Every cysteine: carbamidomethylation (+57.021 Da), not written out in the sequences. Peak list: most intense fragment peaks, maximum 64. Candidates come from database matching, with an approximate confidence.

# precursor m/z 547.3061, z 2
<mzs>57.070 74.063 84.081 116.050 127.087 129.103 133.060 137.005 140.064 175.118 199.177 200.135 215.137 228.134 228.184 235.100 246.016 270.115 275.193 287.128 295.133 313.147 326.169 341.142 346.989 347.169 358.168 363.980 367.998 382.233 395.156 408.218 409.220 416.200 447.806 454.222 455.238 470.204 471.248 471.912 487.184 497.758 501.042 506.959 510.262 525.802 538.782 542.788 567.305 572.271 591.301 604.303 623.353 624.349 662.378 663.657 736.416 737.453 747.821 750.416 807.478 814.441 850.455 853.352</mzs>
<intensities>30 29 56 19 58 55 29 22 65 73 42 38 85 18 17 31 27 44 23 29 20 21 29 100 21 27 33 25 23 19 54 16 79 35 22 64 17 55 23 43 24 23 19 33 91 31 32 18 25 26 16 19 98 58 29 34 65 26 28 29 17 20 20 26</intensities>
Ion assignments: 175.118 [y1]; 409.220 [y3]; 510.262 [y4]; 623.353 [y5]; 807.478 [y7]; 287.128 [b2]; 358.168 [b3]; 471.248 [b4]; 341.142 [b3-NH3]; 454.222 [b4-NH3]; 567.305 [b5-NH3]; 538.782 [precursor-NH3 2+]
Possible sequences:
1) K[Carbamyl]DAIITAYR | 90%
Formula: C48H80N14O15
Precursor mass error: +4.5 ppm
Cleavages seen: 6 of 8
Residues the ladder does not order: K1-D2, A7-Y8

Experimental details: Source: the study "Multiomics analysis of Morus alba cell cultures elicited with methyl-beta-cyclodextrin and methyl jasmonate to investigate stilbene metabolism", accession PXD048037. The sample was obtained from Morus alba. Experimental condition: material: suspension culture cells; extract: total protein, phenol extraction, tryptic digest. Peptides were generated by digestion with trypsin. Fragmentation: CID; instrument: 6550 iFunnel Q-TOF LC/MS.